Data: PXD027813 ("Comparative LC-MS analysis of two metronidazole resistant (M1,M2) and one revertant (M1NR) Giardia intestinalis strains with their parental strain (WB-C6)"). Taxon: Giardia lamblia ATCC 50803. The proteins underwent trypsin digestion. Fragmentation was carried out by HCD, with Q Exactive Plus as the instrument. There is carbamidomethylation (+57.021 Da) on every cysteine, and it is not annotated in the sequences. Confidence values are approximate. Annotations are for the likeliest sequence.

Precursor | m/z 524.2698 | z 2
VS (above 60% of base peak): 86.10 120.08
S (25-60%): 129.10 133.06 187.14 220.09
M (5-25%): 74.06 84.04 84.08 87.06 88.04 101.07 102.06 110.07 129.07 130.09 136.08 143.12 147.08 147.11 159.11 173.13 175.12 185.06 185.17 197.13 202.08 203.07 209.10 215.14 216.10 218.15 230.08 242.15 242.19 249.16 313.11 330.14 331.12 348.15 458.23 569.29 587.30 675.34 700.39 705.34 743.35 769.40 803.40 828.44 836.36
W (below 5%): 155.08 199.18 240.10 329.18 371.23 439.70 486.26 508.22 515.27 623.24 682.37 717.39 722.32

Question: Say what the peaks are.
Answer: 133.06 [y1], 220.09 [y2], 348.15 [y3], 242.19 [b2], 371.23 [b3], 486.26 [b4], 587.30 [b5], 700.39 [b6], 828.44 [b7], 202.08 [y2-H2O], 203.07 [y2-NH3], 330.14 [y3-H2O], 331.12 [y3-NH3], 569.29 [b5-H2O], 682.37 [b6-H2O], 515.27 [parent-H2O++], 329.18 [internal-IQS], 458.23 [internal-DTIQ], 74.06 [immonium T], 84.04 [immonium E-H2O], 84.08 [immonium K-NH3], 86.10 [immonium L/I], 87.06 [immonium N], 88.04 [immonium D], 101.07 [immonium Q], 102.06 [immonium E]

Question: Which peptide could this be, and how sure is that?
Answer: IKEDTIQSN
Estimated confidence: very strong, 99%

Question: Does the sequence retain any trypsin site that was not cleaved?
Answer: The chain stayed uncut after K2, which makes 1.

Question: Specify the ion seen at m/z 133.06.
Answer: For m/z 133.06, the assignment is y1: the last residue (N), charge 1+.